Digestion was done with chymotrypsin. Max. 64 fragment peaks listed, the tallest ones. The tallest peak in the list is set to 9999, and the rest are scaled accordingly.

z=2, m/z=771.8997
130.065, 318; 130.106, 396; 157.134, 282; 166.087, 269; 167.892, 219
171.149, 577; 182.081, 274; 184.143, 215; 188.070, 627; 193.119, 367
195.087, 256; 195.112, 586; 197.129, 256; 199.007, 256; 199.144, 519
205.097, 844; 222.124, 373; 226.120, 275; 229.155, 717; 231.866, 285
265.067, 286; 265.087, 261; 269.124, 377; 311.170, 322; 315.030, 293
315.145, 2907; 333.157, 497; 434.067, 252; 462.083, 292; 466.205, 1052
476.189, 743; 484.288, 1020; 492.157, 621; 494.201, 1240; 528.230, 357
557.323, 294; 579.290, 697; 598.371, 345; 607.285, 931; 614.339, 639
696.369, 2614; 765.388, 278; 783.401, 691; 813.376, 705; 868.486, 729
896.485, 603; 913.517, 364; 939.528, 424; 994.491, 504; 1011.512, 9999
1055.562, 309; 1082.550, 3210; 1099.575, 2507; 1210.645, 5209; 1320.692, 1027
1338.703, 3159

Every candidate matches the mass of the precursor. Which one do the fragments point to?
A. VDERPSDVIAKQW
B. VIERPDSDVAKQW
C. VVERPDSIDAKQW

C, i.e. VVERPDSIDAKQW. b and y ion matches: 6 for A, 6 for B and 11 for C.

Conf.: confident, 99%
Explained peaks:
171.149	a2
199.144	b2
205.097	y1
315.145	y2-H2O
333.157	y2
484.288	b4
528.230	internal PDSID
696.369	b6
765.388	b7-H2O
783.401	b7
868.486	a8
896.485	b8
994.491	b9-NH3
1011.512	b9
1082.550	b10
1210.645	b11
1320.692	b12-H2O
1338.703	b12